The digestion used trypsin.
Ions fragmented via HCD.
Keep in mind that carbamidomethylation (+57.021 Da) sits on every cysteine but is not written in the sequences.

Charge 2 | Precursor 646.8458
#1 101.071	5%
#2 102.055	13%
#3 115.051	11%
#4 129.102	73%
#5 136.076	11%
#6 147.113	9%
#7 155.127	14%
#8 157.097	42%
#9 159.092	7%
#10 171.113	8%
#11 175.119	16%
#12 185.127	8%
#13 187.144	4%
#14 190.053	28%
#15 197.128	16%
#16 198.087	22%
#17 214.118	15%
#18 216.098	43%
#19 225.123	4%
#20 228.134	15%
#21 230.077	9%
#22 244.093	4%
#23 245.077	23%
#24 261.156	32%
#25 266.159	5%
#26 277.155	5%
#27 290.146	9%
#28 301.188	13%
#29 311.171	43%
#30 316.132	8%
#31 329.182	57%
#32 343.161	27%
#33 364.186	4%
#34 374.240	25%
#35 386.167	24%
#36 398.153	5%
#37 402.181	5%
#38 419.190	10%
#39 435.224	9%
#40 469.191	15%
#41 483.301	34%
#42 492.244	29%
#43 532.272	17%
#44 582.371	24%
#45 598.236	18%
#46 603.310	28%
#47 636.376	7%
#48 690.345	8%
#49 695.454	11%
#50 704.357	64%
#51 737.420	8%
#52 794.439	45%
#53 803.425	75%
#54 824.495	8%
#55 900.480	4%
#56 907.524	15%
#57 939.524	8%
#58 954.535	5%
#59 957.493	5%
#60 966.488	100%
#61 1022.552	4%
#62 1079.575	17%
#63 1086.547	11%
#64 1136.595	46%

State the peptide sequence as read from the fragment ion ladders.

In neutral form, the 2+ precursor at m/z 646.8458 has a mass of 1291.677 Da.

y series (read from the C-terminus; start 19.018, water plus a proton):
y1 147.113: +128.095 = K
y2 261.156: +114.043 = N
y3 374.240: +113.084 = L/I
y5 636.376: +262.136 = a gap that fits V + Y (order open)
y6 737.420: +101.044 = T
y7 794.439: +57.019 = G
y8 907.524: +113.085 = L/I
y9 1022.552: +115.028 = D
y10 1079.575: +57.023 = G
y11 1136.595: +57.020 = G
The last y ion falls 156.09 short of MH+, which corresponds to a gap that fits R, or G + V (order open)

b series read N-terminus first; origin at a proton (1.007):
b 157.097: +156.090 = a gap that fits R, or G + V (order open)
b 214.118: +57.021 = G
b 386.167: +172.049 = a gap that fits D + G (order open)

What the steps support is <gap 156.090>GGDLGT<gap 262.136>LNK; they leave the rest open. Any L could be I.

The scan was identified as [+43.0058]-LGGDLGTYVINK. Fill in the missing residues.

The gap of 156.090 is [+43.0058]-L, calculated 156.090.
The gap of 262.136 is YV, calculated 262.132.
The peptide's calculated mass is 1291.677 Da.

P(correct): 99%
Fragment ions:
* 129.102 = a1
* 136.076 = immonium Y
* 147.113 = y1
* 157.097 = b1
* 214.118 = b2
* 230.077 = internal GGD
* 261.156 = y2
* 343.161 = internal GGDL
* 364.186 = internal TYV
* 374.240 = y3
* 386.167 = b4
* 435.224 = internal LGTY
* 636.376 = y5
* 737.420 = y6
* 794.439 = y7
* 907.524 = y8
* 1022.552 = y9
* 1079.575 = y10
* 1136.595 = y11